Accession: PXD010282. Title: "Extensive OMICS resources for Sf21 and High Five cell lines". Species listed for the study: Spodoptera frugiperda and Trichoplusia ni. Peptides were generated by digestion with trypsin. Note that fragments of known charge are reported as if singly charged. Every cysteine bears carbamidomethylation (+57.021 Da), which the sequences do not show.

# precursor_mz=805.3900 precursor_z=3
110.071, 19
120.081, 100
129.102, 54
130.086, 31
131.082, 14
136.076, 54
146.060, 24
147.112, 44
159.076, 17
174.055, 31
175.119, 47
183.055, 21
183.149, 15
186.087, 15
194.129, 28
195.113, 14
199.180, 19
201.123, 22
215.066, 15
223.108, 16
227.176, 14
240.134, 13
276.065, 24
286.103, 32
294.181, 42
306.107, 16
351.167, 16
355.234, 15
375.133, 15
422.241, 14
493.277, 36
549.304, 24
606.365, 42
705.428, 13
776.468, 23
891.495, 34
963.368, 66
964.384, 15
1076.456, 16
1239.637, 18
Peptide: CDVSKEEDIVSAW(+3.99)DAVLAQFK
Confidence in the match: good
Alternative assignments: none in contention
Mods: oxidation to kynurenine on W13; Precursor mass error: +0.4 ppm; Matched intensity: 58%; Measured neutral mass: 2413.148 Da; Residues the ladder does not order: C1-D2, S4-D8, S11-W13
Peak assignments:
110.071, 19 [?]
120.081, 100 [imm F]
129.102, 54 [y1-H2O]
130.086, 31 [y1-NH3]
131.082, 14 [int(SA-CO)]
136.076, 54 [?]
146.060, 24 [?]
147.112, 44 [y1]
159.076, 17 [int(SA)]
174.055, 31 [?]
175.119, 47 [?]
183.055, 21 [?]
183.149, 15 [?]
186.087, 15 [?]
194.129, 28 [?]
195.113, 14 [?]
199.180, 19 [?]
201.123, 22 [?]
215.066, 15 [?]
223.108, 16 [?]
227.176, 14 [?]
240.134, 13 [?]
276.065, 24 [b2]
286.103, 32 [?]
294.181, 42 [y2]
306.107, 16 [int(W(+3.99)D)]
351.167, 16 [?]
355.234, 15 [int(AVLA)]
375.133, 15 [b3]
422.241, 14 [y3]
493.277, 36 [y4]
549.304, 24 [?]
606.365, 42 [y5]
705.428, 13 [y6]
776.468, 23 [y7]
891.495, 34 [y8]
963.368, 66 [b8]
964.384, 15 [?]
1076.456, 16 [b9]
1239.637, 18 [y11]